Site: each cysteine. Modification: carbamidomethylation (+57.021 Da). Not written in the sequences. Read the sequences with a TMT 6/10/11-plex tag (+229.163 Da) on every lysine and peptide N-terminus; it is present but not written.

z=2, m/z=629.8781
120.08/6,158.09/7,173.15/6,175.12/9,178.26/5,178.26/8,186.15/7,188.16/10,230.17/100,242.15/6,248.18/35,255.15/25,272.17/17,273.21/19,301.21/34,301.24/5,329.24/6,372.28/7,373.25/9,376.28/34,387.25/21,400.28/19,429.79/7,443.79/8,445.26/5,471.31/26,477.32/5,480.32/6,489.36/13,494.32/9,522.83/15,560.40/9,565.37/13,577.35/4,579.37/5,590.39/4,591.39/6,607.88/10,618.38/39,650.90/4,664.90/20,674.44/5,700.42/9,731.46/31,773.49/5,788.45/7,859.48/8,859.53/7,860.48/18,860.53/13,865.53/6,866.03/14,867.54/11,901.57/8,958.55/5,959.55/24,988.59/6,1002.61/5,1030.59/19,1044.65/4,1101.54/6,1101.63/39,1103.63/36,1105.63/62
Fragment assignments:
m/z 175.12: y1 +R
m/z 272.17: y2 +P
m/z 788.45: y6
m/z 859.48: y7 +A
m/z 958.55: y8 +V
m/z 301.21: b1 +A
m/z 400.28: b2 +V
m/z 471.31: b3 +A
m/z 618.38: b4 +F
m/z 731.46: b5 +L
m/z 859.53: b6 +Q
m/z 158.09: y1-NH3
m/z 255.15: y2-NH3
m/z 273.21: a1
m/z 372.28: a2
m/z 590.39: a4
m/z 120.08: imm. F
m/z 230.17: intact tag
Proposed peptide: AVAFLQQPR (prob. 0.99)
Mods: only the fixed ones; Theoretical neutral mass: 1257.7396 Da; Mass error: +1.6 ppm; Explained intensity: 39%; Backbone bonds with an ion: 8 of 8; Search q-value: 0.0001

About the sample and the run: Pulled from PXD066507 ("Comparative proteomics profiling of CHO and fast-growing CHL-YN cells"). Taxon: Cricetulus griseus. Recorded for this sample: tmt channels: CHO-K1-IgG cells, CHL-YN-IgG cells, lung tissue (triplicates); fraction: 24. Proteins were cut into peptides with trypsin. The spectra come from Orbitrap Fusion Lumos, and fragmentation was by HCD.